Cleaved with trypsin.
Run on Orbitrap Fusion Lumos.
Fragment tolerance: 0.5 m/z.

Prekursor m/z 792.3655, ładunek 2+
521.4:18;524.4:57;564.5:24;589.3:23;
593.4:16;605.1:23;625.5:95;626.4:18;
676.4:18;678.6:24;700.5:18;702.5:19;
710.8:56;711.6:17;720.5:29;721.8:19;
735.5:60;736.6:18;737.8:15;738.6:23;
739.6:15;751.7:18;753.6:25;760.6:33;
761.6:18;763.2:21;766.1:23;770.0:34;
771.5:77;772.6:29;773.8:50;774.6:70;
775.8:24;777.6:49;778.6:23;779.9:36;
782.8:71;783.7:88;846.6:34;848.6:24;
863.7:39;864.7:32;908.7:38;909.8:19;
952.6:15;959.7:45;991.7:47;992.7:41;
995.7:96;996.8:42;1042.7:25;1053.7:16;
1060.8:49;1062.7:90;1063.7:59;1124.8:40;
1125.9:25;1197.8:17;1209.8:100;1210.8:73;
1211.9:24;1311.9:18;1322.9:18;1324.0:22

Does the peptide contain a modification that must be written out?
None to report.

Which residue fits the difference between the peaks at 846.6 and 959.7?
The residue mass of leucine or isoleucine (L/I) is 113.1, which matches the gap of 113.1.

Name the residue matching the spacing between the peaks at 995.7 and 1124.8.
It works out to 129.1, which fits glutamate (E) (residue mass 129.0).

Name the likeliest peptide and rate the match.
SGEDAESLGLTGYER - 99%

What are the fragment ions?
524.4: y4
589.3: b6
625.5: y5
626.4: y5 isotope
676.4: b7
720.5: y6-H2O or y13++
738.6: y6
783.7: precursor-H2O++
846.6: b9
908.7: y8
909.8: y8 isotope
959.7: b10
995.7: y9
996.8: y9 isotope
1042.7: b11-H2O
1124.8: y10
1125.9: y10 isotope

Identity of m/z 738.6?
m/z 738.6 = y6; the last 6 residues (LTGYER), charge 1+.